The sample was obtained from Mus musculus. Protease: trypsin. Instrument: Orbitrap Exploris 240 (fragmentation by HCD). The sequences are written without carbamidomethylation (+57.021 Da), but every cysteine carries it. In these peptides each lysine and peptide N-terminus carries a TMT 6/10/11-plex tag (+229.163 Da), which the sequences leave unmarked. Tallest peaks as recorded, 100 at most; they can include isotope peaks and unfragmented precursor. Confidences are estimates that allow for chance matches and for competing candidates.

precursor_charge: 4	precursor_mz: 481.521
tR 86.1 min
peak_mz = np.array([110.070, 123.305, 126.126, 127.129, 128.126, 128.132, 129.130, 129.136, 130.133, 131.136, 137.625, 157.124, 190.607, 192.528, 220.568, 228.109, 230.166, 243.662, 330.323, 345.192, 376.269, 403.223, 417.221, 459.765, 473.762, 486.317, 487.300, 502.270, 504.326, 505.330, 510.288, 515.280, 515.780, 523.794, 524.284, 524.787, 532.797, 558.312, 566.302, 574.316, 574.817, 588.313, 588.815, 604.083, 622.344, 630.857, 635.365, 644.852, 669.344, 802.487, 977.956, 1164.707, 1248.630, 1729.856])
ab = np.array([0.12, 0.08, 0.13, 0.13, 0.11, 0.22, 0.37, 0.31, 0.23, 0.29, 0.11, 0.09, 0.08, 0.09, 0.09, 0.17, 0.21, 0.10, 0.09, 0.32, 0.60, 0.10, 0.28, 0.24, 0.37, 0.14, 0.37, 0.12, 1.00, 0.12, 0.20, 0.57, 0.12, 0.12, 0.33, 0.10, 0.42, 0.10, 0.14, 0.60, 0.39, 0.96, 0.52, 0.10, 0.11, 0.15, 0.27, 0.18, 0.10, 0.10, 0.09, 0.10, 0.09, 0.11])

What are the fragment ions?
376.269 = y1 +K; 504.326 = y2 +Q; 635.365 = y3 +M; 345.192 = b1 +N[Deamidated]; 558.312 = b3 +GR; 417.221 = b5 2+ +QF; 473.762 = b6 2+ +L; 524.284 = b7 2+ +T; 588.313 = b8 2+ +Q; 644.852 = b9 2+ +L; 486.317 = y2-H2O; 487.300 = y2-NH3; 669.344 = b4-NH3; 515.280 = b7-H2O 2+; 230.166 = whole tag; 126.126 = reporter ion; 127.129 = reporter ion; 128.126 = reporter ion; 128.132 = reporter ion; 129.130 = reporter ion; 129.136 = reporter ion; 130.133 = reporter ion; 131.136 = reporter ion; 505.330 = y2 13C; 515.780 = b7-H2O 2+ 13C; 524.787 = b7 2+ 13C; 588.815 = b8 2+ 13C

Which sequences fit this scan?
N[Deamidated]GRQFLTQLMQK
Confidence in the match: very strong

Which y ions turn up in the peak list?
y1, y2 and y3.